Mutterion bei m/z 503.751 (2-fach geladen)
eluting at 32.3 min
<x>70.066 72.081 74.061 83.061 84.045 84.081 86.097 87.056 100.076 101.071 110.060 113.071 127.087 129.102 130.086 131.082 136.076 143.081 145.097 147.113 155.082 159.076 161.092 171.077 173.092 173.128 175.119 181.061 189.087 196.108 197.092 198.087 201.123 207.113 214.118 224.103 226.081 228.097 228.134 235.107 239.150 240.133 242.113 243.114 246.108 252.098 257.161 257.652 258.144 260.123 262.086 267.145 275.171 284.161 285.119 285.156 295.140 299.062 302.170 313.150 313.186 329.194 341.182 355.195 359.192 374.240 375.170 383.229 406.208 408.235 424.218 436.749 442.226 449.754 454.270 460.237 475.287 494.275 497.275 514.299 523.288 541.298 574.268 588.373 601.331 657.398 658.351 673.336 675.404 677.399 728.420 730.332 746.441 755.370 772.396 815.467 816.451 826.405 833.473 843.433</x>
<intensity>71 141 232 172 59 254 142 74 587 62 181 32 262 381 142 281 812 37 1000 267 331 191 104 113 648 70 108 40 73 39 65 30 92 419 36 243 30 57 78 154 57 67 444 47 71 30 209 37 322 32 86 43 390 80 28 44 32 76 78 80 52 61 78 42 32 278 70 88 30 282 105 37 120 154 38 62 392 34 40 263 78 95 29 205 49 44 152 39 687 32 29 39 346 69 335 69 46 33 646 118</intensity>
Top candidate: YANGSPIER
Confidence: confident, 99%
Mods: none; Formula: C43H67N13O15; Monoisotopic mass: 1005.4880 Da; Share of listed intensity explained: 19%; Source protein: Putative membrane protein (PBR_0437, D8DUF7); Order not fixed by the main ion series: P6-E8
Ions assigned: 175.119 y1, 514.299 y4, 257.652 y4++, 601.331 y5, 658.351 y6, 772.396 y7, 843.433 y8, 235.107 b2, 497.275 y4-NH3, 755.370 y7-NH3, 826.405 y8-NH3, 207.113 a2, 70.066 immonium P, 84.045 immonium E-H2O, 86.097 immonium L/I, 87.056 immonium N, 136.076 immonium Y
Probable second peptide in the scan: ATSASLTVQK [z=2] - 147.113 y1, 173.092 b2, 260.123 b3, 275.171 y2, 374.240 y3, 475.287 y4, 588.373 y5, 675.404 y6, 746.441 y7, 833.473 y8

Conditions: Sample: Segatella baroniae B14. Experimental condition: strain: B14; material: cells; medium: M2-B. Proteins were digested with trypsin. Fragment spectra were generated by HCD and measured on Q Exactive HF.